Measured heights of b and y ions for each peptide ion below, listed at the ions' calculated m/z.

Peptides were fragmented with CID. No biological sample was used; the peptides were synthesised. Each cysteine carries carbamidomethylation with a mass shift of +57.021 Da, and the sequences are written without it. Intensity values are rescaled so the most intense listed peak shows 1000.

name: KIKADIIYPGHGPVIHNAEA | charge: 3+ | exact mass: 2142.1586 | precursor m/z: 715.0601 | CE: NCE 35
618.859/1000 "b(11)^2",
951.497/430 "y(18)^2",
599.802/419 "y(12)^2",
963.041/407 "b(18)^2",
945.577/395 "b(8)",
801.972/384 "b(15)^2",
870.501/384 "b(16)^2",
695.896/349 "b(13)^2",
907.463/337 "y(9)",
1008.039/337 "y(19)^2",
647.369/302 "b(12)^2",
681.333/233 "y(13)^2",
887.450/233 "y(17)^2",
541.237/209 "y(5)",
669.429/209 "b(6)",
850.442/198 "y(8)",
794.418/174 "y(15)^2",
927.523/174 "b(17)^2",
782.513/163 "b(7)",
654.321/140 "y(6)",
1198.596/140 "y(12)",
556.345/128 "b(5)",
851.931/116 "y(16)^2",
1027.563/93 "b(19)^2",
473.292/70 "b(8)^2",
550.329/70 "b(10)^2",
1099.651/70 "b(10)",
522.765/58 "y(10)^2",
745.430/58 "b(14)^2",
551.275/47 "y(11)^2",
1044.522/47 "y(10)",
1101.544/47 "y(11)",
370.281/35 "b(3)",
404.178/35 "y(4)",
737.875/35 "y(14)^2",
242.186/23 "b(2)",
327.664/23 "y(6)^2",
441.318/23 "b(4)",
1361.660/23 "y(13)",
219.098/12 "y(2)",
377.198/12 "y(7)^2",
753.389/12 "y(7)",
1042.630/12 "b(9)",
1236.710/12 "b(11)"
$$$$

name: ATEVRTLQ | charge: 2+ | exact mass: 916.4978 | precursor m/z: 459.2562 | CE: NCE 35
771.436/1000 "b(7)",
745.420/770 "y(6)",
616.378/490 "y(5)",
517.309/440 "y(4)",
373.214/390 "y(6)^2",
147.076/320 "y(1)",
173.092/250 "b(2)",
423.738/180 "y(7)^2",
401.203/170 "b(4)",
557.304/120 "b(5)",
386.222/110 "b(7)^2",
302.135/100 "b(3)",
361.208/80 "y(3)",
260.160/50 "y(2)",
658.352/50 "b(6)",
846.468/20 "y(7)"
$$$$

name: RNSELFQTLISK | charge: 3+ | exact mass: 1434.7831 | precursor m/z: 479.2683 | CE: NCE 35
600.310/1000 "b(5)",
561.361/778 "y(5)",
601.830/667 "b(10)^2",
689.419/611 "y(6)",
374.193/556 "b(6)^2",
438.222/389 "b(7)^2",
460.313/389 "y(4)",
487.226/333 "b(4)",
418.747/278 "y(7)^2",
545.288/278 "b(9)^2",
645.346/278 "b(11)^2",
234.145/222 "y(2)",
244.117/222 "b(4)^2",
345.213/222 "y(6)^2",
347.229/222 "y(3)",
488.746/222 "b(8)^2",
747.378/222 "b(6)",
640.348/167 "y(11)^2",
300.659/111 "b(5)^2",
358.183/111 "b(3)",
583.327/111 "y(10)^2",
836.488/111 "y(7)",
147.113/56 "y(1)",
539.811/56 "y(9)^2"
$$$$

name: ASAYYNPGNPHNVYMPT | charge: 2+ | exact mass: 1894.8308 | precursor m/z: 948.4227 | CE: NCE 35
840.367/1000 "b(15)^2",
1679.727/840 "b(15)",
1226.562/830 "y(11)",
1548.687/270 "b(14)",
958.445/260 "y(8)",
1340.605/260 "y(12)",
888.894/220 "b(16)^2",
774.847/190 "b(14)^2",
670.283/170 "b(6)",
1385.623/160 "b(13)",
348.159/110 "y(3)",
938.400/90 "b(9)",
1072.488/90 "y(9)",
752.338/80 "y(13)^2",
869.388/80 "y(15)^2",
824.357/70 "b(8)",
833.870/70 "y(14)^2",
556.240/60 "b(5)",
1129.510/60 "y(10)",
1503.669/60 "y(13)",
511.222/50 "y(4)",
861.392/50 "y(7)",
693.315/40 "b(13)^2",
767.336/40 "b(7)",
393.177/30 "b(4)",
912.904/30 "y(16)^2",
613.785/20 "y(11)^2",
724.333/20 "y(6)",
1172.512/20 "b(11)",
1286.555/20 "b(12)",
610.291/10 "y(5)",
643.781/10 "b(12)^2"
$$$$

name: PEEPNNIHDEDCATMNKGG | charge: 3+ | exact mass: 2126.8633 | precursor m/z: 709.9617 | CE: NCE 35
678.324/1000 "y(7)",
886.870/720 "y(16)^2",
951.391/300 "y(17)^2",
934.365/280 "b(16)^2",
356.145/150 "b(3)",
667.759/140 "y(12)^2",
607.287/130 "y(6)",
794.368/120 "b(7)",
838.355/120 "y(8)",
588.252/110 "b(10)^2",
645.765/110 "b(11)^2",
1015.913/90 "y(18)^2",
227.103/70 "b(2)",
506.239/70 "y(5)",
523.731/70 "b(9)^2",
811.823/70 "b(14)^2",
877.343/70 "b(15)^2",
681.284/60 "b(6)",
761.299/60 "b(13)^2",
466.217/50 "b(8)^2",
781.322/50 "y(14)^2",
931.427/50 "b(8)",
953.382/50 "y(9)",
998.412/50 "b(17)^2",
1026.923/50 "b(18)^2",
1197.451/50 "y(11)",
1334.510/50 "y(12)",
375.199/40 "y(4)",
725.781/40 "b(12)^2",
1082.424/40 "y(10)",
1290.523/40 "b(11)",
453.198/30 "b(4)",
1046.454/30 "b(9)",
261.156/20 "y(3)",
304.147/20 "y(6)^2",
541.716/20 "y(10)^2",
567.241/20 "b(5)",
724.301/20 "y(13)^2",
339.666/10 "y(7)^2"
$$$$

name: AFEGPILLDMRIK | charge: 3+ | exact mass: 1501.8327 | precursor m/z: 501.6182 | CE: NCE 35
642.871/1000 "y(11)^2",
578.350/220 "y(10)^2",
219.113/90 "b(2)",
716.405/40 "y(12)^2",
348.155/20 "b(3)",
549.839/20 "y(9)^2"
$$$$

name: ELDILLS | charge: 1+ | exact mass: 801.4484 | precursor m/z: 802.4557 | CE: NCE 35
697.413/1000 "b(6)",
584.329/430 "b(5)",
471.245/120 "b(4)",
358.161/30 "b(3)"
$$$$

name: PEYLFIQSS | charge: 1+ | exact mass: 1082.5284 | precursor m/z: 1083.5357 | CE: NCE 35
763.403/1000 "b(6)",
891.461/770 "b(7)",
650.318/620 "b(5)",
978.493/550 "b(8)",
390.166/120 "b(3)",
503.250/120 "b(4)",
857.440/80 "y(7)",
581.293/40 "y(5)",
694.377/30 "y(6)",
434.225/20 "y(4)"
$$$$

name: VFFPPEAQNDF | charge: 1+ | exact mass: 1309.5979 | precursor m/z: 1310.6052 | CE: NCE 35
917.400/1000 "y(8)",
1064.468/300 "y(9)",
788.398/50 "b(7)",
916.456/50 "b(8)",
1145.526/50 "b(10)",
820.347/40 "y(7)",
523.215/30 "y(4)",
1030.499/30 "b(9)",
717.361/20 "b(6)",
395.156/10 "y(3)"
$$$$

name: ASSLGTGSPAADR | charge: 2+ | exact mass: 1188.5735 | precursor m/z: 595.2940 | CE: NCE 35
673.326/1000 "y(7)",
831.396/981 "y(9)",
529.273/692 "y(5)",
774.374/558 "y(8)",
516.259/404 "y(11)^2",
616.305/346 "y(6)",
517.262/212 "b(6)",
416.214/173 "b(5)",
661.315/154 "b(8)",
359.193/115 "b(4)",
361.183/77 "y(3)",
472.743/77 "y(10)^2",
559.775/77 "y(12)^2",
574.283/77 "b(7)",
290.146/58 "y(2)",
900.442/58 "b(11)",
944.480/58 "y(10)",
1015.469/58 "b(12)",
829.405/38 "b(10)",
432.220/19 "y(4)"
$$$$

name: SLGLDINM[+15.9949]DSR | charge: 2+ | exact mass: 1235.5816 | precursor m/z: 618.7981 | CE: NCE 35
866.367/1000 "y(7)",
518.740/760 "y(9)^2",
638.256/680 "y(5)",
1036.473/470 "y(9)",
751.340/410 "y(6)",
258.145/210 "b(3)",
486.256/190 "b(5)",
262.151/180 "y(2)",
975.445/180 "b(9)",
599.340/170 "b(6)",
371.229/150 "b(4)",
860.418/130 "b(8)",
524.213/120 "y(4)",
377.178/110 "y(3)",
201.123/100 "b(2)",
490.229/100 "y(8)^2",
433.687/70 "y(7)^2",
979.451/70 "y(8)",
575.282/60 "y(10)^2",
376.174/40 "y(6)^2",
713.383/40 "b(7)",
1062.477/20 "b(10)"
$$$$

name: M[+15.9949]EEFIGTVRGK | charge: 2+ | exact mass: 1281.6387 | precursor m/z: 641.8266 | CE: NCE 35
617.373/1000 "y(6)",
877.525/420 "y(8)",
730.457/400 "y(7)",
406.128/300 "b(3)",
553.196/290 "b(4)",
1006.568/220 "y(9)",
503.788/150 "y(9)^2",
277.085/140 "b(2)",
459.304/120 "y(4)",
560.352/110 "y(5)",
666.280/100 "b(5)",
360.235/90 "y(3)",
1136.541/70 "b(10)",
1079.519/60 "b(9)",
568.309/50 "y(10)^2",
1135.611/50 "y(10)",
439.266/30 "y(8)^2",
723.302/30 "b(6)",
923.418/30 "b(8)",
204.134/20 "y(2)",
540.263/20 "b(9)^2",
824.349/20 "b(7)"
$$$$

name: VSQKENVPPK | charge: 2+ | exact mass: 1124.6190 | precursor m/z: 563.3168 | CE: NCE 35
554.330/1000 "y(5)",
341.218/770 "y(3)",
785.415/470 "b(7)",
513.783/450 "y(9)^2",
683.372/170 "y(6)",
244.166/160 "y(2)",
811.467/140 "y(7)",
342.190/100 "y(6)^2",
470.267/90 "y(8)^2",
882.468/70 "b(8)",
939.526/50 "y(8)",
572.304/40 "b(5)",
440.287/30 "y(4)",
443.261/30 "b(4)",
686.347/30 "b(6)",
315.166/20 "b(3)",
406.237/20 "y(7)^2",
490.264/20 "b(9)^2",
1026.558/10 "y(9)"
$$$$

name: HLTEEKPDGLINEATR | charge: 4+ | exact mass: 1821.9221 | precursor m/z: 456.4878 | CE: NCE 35
560.785/1000 "b(10)^2",
617.327/560 "b(11)^2",
492.916/260 "b(13)^3",
347.204/230 "y(3)",
448.237/220 "y(12)^3",
590.289/220 "y(5)",
295.648/190 "y(5)^2",
411.887/170 "b(11)^3",
276.167/140 "y(2)",
476.246/120 "y(4)",
674.349/100 "b(12)^2",
504.243/80 "b(9)^2",
516.595/60 "b(14)^3",
610.283/60 "b(5)",
352.198/50 "b(3)",
738.870/50 "b(13)^2",
175.119/20 "y(1)",
374.193/20 "b(10)^3",
481.241/20 "b(4)",
449.902/10 "b(12)^3"
$$$$